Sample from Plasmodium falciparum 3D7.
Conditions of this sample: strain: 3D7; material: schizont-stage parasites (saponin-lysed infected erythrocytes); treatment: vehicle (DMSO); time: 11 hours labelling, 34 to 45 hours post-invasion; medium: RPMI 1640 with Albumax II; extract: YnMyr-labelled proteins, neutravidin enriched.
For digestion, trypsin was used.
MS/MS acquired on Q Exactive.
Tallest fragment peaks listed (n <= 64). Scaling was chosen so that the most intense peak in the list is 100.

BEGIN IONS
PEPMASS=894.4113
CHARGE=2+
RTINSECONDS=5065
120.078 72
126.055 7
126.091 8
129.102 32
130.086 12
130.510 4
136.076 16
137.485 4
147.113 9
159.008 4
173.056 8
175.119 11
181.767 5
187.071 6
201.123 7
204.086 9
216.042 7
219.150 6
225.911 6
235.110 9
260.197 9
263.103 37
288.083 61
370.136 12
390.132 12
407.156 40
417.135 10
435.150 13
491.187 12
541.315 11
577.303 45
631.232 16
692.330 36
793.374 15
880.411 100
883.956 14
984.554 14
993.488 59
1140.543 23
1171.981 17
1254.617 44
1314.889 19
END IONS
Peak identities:
ion	m/z
y1	147.11
y2	260.20
y5	577.30
y6	692.33
y7	793.37
y8	880.41
y9	993.49
y11	1254.62
b2	173.06
b3	288.08
b4	435.15
y1-H2O	129.10
y1-NH3	130.09
b4-H2O	417.14
b6-NH3	631.23
a4	407.16
internal GE	187.07
internal LS	201.12
internal DF-CO	235.11
internal DF	263.10
immonium F	120.08
Plausible peptides:
#1 GDDFVNFLSTN[Deamidated]GEMLK 0.99
Mods: deamidation on N11
Chemical formula: C78H118N18O28S
Calculated monoisotopic mass: 1786.8084 Da
Cleavages seen: 11 of 15
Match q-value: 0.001
Source protein: Translocation protein SEC62 (PF3D7_1438100, Q8IL86)
Protein positions: 42-57
Taxon: Plasmodium falciparum
Neutral mass: 1786.808 Da